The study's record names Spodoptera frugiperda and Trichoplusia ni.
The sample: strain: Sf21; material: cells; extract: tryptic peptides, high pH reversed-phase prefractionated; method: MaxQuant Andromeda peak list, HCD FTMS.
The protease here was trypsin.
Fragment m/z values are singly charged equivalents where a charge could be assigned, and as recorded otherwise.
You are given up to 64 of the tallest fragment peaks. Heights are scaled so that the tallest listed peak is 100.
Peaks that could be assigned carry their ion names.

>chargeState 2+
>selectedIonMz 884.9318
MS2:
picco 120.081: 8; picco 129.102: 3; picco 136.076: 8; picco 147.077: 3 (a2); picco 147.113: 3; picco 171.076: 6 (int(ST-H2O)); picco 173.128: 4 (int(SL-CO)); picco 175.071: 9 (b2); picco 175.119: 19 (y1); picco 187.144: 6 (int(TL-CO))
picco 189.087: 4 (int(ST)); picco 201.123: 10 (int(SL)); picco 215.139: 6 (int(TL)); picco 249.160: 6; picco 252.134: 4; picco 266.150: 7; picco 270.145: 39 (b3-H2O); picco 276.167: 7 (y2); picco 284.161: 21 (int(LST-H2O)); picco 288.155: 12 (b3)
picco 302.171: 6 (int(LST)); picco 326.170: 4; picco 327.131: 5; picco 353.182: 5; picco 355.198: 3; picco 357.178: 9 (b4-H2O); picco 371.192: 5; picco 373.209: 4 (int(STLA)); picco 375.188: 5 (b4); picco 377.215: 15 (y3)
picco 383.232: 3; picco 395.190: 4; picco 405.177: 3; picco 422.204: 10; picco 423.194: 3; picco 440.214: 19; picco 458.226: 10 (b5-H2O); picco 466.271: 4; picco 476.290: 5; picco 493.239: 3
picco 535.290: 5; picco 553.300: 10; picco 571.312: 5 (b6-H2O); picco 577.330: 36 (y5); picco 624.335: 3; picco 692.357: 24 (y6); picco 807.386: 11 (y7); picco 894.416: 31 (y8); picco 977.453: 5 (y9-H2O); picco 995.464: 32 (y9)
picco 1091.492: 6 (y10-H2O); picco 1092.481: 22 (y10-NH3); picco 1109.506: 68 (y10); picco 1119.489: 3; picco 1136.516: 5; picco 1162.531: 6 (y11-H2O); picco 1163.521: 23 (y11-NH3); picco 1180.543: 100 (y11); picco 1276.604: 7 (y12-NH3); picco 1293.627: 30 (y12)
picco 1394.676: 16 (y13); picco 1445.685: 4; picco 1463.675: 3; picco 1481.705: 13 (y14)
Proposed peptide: SSLSTLANTSDDTVTTR 99%
PTMs: none
Theoretical neutral mass: 1767.8487 Da
Precursor mass error: +0.2 ppm
Share of listed intensity explained: 81%
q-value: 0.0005
Neutral mass: 1767.849 Da
Order not shown by the fragments: T13-V14